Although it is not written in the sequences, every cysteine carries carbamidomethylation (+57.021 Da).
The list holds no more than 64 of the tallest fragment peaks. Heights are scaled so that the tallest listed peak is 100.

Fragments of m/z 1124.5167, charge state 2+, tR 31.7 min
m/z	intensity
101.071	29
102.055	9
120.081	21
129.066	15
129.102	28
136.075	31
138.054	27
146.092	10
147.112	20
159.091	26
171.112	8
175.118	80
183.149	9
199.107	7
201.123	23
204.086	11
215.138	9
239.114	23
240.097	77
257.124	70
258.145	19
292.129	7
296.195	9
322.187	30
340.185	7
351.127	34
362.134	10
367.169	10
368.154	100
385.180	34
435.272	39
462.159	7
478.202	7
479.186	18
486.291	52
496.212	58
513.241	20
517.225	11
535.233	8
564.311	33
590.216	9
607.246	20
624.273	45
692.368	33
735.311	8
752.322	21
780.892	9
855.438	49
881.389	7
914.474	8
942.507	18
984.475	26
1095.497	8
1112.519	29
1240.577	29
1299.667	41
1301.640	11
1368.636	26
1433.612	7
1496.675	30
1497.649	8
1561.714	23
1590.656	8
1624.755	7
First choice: (-17.03)-QQQQQQQQQQEYQELFR
Conf.: 90%
Bonds covered: 15 of 16
Taxon: Homo sapiens
Precursor neutral mass: 2247.019 Da
Order not fixed by the main ion series: Q1-Q2
Peak assignments: 175.118 (y1); 322.187 (y2); 435.272 (y3); 564.311 (y4); 692.368 (y5); 855.438 (y6); 984.475 (y7); 1112.519 (y8); 1240.577 (y9); 1368.636 (y10); 1624.755 (y12); 240.097 (b2); 368.154 (b3); 496.212 (b4); 624.273 (b5); 752.322 (b6); 1095.497 (y8-NH3); 351.127 (b3-NH3); 478.202 (b4-H2O); 479.186 (b4-NH3); 607.246 (b5-NH3); 735.311 (b6-NH3); 257.124 (internal QQ); 292.129 (internal YQ); 385.180 (internal QQQ); 513.241 (internal QQQQ); 101.071 (imm(Q)); 102.055 (imm(E)); 120.081 (imm(F)); 136.075 (imm(Y))

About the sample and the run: Sampled organism(s): Homo sapiens. Sample details: run type: fraction series; material: post-mortem brain tissue; clinical group: dementia; fraction: ERLIC fraction 12. The proteins underwent trypsin digestion. Which fragmentation method? HCD.